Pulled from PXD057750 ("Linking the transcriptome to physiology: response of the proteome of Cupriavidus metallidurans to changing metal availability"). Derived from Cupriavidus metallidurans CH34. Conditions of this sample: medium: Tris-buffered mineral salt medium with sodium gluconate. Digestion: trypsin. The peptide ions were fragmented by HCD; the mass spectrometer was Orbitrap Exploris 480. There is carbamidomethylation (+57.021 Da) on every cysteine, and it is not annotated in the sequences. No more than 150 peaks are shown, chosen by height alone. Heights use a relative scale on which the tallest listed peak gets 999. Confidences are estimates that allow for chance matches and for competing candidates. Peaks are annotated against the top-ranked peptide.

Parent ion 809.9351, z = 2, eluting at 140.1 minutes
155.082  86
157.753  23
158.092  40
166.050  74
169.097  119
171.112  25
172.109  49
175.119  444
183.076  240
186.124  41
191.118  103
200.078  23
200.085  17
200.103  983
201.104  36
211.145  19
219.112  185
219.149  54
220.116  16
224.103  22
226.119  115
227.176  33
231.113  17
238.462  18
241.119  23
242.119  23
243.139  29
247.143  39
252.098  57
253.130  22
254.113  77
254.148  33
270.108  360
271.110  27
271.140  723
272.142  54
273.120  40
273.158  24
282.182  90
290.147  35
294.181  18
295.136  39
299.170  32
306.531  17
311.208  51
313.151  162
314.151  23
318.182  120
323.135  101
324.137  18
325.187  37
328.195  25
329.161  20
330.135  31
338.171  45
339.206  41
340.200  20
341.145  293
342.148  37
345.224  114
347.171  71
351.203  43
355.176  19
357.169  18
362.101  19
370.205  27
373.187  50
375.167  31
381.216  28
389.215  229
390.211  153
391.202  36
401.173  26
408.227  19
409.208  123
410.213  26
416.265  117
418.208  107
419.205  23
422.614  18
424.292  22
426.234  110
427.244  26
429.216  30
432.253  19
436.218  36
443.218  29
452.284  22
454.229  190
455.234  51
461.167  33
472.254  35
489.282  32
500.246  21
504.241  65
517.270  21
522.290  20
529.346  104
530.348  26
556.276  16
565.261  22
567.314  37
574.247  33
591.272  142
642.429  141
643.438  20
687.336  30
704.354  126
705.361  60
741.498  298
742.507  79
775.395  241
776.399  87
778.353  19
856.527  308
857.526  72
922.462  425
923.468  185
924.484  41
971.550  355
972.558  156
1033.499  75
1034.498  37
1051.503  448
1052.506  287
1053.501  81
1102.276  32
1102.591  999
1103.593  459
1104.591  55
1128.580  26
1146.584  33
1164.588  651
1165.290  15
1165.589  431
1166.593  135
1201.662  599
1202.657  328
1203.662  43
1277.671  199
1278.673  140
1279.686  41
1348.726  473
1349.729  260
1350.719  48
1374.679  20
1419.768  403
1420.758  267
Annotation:
ion	m/z
y1	175.12
y3	345.22
y4	416.27
y5	529.35
y6	642.43
y7	741.50
y8	856.53
y9	971.55
y10	1102.59
y11	1201.66
y12	1348.73
y13	1419.77
b2	200.10
b3	271.14
b4	418.21
y1-NH3	158.09
y3-NH3	328.20
b2-NH3	183.08
b3-H2O	253.13
b3-NH3	254.11
b5-NH3	500.25
a2	172.11
a4	390.21
internal GL	171.11
internal AF-CO	191.12
internal AF	219.11
internal FV-CO	219.15
internal LL	227.18
internal FV	247.14
internal AFV	318.18
internal QAF	347.17
internal MDD	362.10
internal VMDD	461.17
b2 isotope	201.10
internal AF isotope	220.12
b3 isotope	272.14
y5 isotope	530.35
y6 isotope	643.44
y7 isotope	742.51
y8 isotope	857.53
y9 isotope	972.56
y10 isotope	1103.59
y10 2nd isotope	1104.59
y11 isotope	1202.66
y11 2nd isotope	1203.66
y12 isotope	1349.73
Suggested sequence: AQAFVMDDVLLAGLR
Chance of being right: 99%
Mods: none
Chemical formula: C72H119N19O21S
Calculated monoisotopic mass: 1617.8549 Da
Mass error: +0.5 ppm
Bond coverage: 12 of 14
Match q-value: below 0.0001
From protein: Glutamate/aspartate transport protein (ABC superfamily, peri_bind) high affinity periplasmic solute-binding protein (gltI, Q1LEI1)
Location: 201-215
Species: Cupriavidus metallidurans
Probable co-eluting peptide: DGPALLEFAISDVDR/2 at m/z 809.41, with b3 270.11, y2 290.15, b4 341.15, y3 389.22, b5 454.23, y4 504.24, b6 567.31, y5 591.27, y6 704.35, y7 775.40, y8 922.46, y9 1051.50, y10 1164.59, y11 1277.67